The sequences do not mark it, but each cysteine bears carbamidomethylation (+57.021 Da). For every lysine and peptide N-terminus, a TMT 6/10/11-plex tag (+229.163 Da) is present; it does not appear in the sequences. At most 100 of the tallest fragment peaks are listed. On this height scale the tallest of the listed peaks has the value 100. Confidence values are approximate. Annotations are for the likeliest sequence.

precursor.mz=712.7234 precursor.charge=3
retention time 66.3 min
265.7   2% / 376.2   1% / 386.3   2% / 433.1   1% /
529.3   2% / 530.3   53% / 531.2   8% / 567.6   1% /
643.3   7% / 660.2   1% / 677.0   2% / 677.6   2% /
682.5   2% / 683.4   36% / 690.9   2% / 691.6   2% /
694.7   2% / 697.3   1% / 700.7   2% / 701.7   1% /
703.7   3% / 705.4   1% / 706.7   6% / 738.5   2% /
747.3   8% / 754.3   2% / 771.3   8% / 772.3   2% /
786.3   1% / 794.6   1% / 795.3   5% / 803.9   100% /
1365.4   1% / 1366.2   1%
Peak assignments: 386.3 y5^2, 530.3 y3, 531.2 y3+i, 643.3 y4, 683.4 b11^2, 706.7 prec-H2O^3, 738.5 b12-H2O^2, 747.3 b12^2, 771.3 y5, 772.3 y5+i, 803.9 b13^2
Peptide: MLSSGVCTSNVQLPGK (prob. 90%)
Theoretical neutral mass: 2135.1484 Da | Share of listed intensity explained: 85% | From protein: Retinol dehydrogenase 11 (Rdh11, Q9QYF1) | Position in protein: 24-39 | Species: Mus musculus | Observed mass: 2135.148 Da

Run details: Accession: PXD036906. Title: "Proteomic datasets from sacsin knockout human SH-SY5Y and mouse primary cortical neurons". The analysed material came from Mus musculus. Proteolysis was carried out with trypsin. Fragmentation was done with CID. Fragment tolerance: 0.5 m/z.